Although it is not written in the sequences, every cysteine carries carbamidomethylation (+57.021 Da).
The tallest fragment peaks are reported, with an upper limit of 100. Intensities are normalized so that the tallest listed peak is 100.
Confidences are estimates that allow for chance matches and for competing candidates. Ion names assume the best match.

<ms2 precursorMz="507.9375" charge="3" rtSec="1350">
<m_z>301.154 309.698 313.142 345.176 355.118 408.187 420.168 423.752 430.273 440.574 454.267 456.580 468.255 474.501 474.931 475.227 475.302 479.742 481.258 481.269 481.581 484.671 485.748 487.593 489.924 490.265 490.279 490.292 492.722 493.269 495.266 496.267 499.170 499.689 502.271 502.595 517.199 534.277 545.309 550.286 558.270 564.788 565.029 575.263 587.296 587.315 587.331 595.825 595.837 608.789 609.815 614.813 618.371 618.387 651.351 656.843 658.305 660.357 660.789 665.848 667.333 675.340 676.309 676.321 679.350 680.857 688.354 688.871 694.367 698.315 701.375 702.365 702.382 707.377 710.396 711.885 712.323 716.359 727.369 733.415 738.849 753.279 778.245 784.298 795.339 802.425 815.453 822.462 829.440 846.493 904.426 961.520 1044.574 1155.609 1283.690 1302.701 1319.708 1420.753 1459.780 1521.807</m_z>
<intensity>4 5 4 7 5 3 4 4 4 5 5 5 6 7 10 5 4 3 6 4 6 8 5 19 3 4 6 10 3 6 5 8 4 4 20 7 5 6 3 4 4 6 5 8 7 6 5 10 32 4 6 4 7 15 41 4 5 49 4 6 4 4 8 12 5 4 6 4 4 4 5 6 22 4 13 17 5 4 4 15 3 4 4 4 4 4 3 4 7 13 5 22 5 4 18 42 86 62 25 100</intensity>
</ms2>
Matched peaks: 490.29 -> y4, 618.39 -> y5, 309.70 -> y5^2+, 733.42 -> y6, 846.49 -> y7, 423.75 -> y7^2+, 961.52 -> y8, 481.27 -> y8^2+, 545.31 -> y9^2+, 595.84 -> y10^2+, 1319.71 -> y11, 660.36 -> y11^2+, 440.57 -> y11^3+, 1420.75 -> y12, 676.31 -> b6, 904.43 -> b8, 688.35 -> b12^2+, 587.32 -> y10-NH3^2+, 1302.70 -> y11-NH3, 651.35 -> y11-H2O^2+, 702.37 -> y12-NH3^2+, 658.31 -> b6-H2O, 564.79 -> b10-NH3^2+, 679.35 -> b12-H2O^2+, 502.27 -> parent-NH3^3+, 1521.81 -> parent, 345.18 -> int TKD
What it could be: {"TTETKDIN(+0.98)KLTEK": "99%"}
PTMs: deamidation on N8
Formula: C64H112N16O26
Calculated mass: 1520.7934 Da
Explained intensity: 56%
Backbone bonds with an ion: 10 of 12
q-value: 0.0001
Measured neutral mass: 1520.791 Da
Residues whose order the peaks leave open: L10-E12

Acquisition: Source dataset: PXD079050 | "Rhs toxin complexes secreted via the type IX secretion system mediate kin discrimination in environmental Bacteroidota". Organism: Chryseobacterium nematophagum. The digestion used trypsin. Spectra from timsTOF HT.